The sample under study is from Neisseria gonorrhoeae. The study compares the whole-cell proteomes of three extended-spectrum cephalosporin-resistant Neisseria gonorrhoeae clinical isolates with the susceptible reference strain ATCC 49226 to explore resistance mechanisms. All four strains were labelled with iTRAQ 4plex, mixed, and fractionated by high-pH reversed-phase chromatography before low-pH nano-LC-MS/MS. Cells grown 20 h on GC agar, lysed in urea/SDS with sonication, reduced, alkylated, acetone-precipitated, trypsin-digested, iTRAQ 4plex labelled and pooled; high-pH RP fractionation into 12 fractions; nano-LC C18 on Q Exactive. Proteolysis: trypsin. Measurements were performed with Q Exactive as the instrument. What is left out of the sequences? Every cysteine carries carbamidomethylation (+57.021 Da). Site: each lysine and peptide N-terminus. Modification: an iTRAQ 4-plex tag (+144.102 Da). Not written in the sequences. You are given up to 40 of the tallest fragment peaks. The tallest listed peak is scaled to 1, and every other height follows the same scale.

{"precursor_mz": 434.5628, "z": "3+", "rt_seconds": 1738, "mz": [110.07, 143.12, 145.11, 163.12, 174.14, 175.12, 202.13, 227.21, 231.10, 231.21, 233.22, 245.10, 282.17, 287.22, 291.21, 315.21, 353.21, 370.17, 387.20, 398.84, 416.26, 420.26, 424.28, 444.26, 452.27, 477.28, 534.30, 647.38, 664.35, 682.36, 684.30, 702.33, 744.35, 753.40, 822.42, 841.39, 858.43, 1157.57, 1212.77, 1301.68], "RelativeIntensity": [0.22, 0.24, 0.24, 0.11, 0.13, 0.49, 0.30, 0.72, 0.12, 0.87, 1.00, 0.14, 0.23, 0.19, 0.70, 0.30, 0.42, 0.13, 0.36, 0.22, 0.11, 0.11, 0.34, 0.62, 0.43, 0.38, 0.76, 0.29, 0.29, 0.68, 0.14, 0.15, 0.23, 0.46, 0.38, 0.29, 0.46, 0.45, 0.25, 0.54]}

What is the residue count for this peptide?
Number of residues: 10.

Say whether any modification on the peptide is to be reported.
No.

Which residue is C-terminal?
R, that is, arginine.

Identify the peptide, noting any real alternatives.
#1 GIEPSMRPDR, 0.99

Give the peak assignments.
whole tag = 145.11 | a(1) = 174.14 | y(1) = 175.12 | b(1) = 202.13 | a(2) = 287.22 | b(2) = 315.21 | y(3)-NH3 = 370.17 | y(3) = 387.20 | a(3) = 416.26 | b(3) = 444.26 | y(6)-NH3 = 744.35 | y(7)-NH3 = 841.39 | y(7) = 858.43 | precursor = 1301.68
Likely co-fragmented peptide: HAVTEASPM[Oxidation]LGGEK, charge 4, m/z 433.48; its peaks: y(1) = 291.21 | b(2) = 353.21 | y(2) = 420.26 | b(3) = 452.27 | y(3) = 477.28 | y(4) = 534.30 | y(5) = 647.38 | b(5) = 682.36 | b(6) = 753.40